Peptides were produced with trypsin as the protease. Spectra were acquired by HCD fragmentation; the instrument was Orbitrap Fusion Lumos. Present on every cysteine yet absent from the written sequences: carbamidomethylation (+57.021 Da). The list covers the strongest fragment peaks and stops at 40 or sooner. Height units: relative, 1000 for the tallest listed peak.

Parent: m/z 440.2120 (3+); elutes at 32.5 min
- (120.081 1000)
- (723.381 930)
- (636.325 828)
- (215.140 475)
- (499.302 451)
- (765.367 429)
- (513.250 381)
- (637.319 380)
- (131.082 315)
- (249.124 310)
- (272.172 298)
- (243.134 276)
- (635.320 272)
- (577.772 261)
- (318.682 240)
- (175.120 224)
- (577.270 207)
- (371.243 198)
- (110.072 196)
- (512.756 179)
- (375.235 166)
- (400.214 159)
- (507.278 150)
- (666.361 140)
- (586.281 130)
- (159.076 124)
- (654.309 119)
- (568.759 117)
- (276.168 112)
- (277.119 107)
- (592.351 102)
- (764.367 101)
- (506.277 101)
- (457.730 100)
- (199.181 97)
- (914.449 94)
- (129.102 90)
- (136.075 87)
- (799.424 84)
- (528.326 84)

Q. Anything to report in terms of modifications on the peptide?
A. None.

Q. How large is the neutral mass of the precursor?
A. The neutral mass is 1317.614 Da, from (m/z − 1.00728) × 3.

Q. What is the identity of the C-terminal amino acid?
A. Arginine (R)

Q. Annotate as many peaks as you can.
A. [(175.120, "y(1)"), (272.172, "y(2)"), (371.243, "y(3)"), (499.302, "y(4)"), (318.682, "y(5)^2"), (799.424, "y(6)"), (400.214, "y(6)^2"), (914.449, "y(7)"), (457.730, "y(7)^2"), (586.281, "y(9)^2"), (277.119, "b(2)"), (512.756, "y(8)-H2O^2"), (513.250, "y(8)-NH3^2"), (577.270, "y(9)-H2O^2"), (577.772, "y(9)-NH3^2"), (249.124, "a(2)"), (110.072, "imm(H)"), (120.081, "imm(F)"), (136.075, "imm(Y)")]

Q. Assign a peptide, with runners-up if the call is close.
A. FEQDYHQVPR (confidence 99%)

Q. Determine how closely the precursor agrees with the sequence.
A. Using the theoretical m/z of 440.2107, one obtains an error of +3.0 ppm.

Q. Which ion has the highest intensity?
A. The peak at m/z 120.081 is assigned to imm(F), which represents the immonium ion of phenylalanine.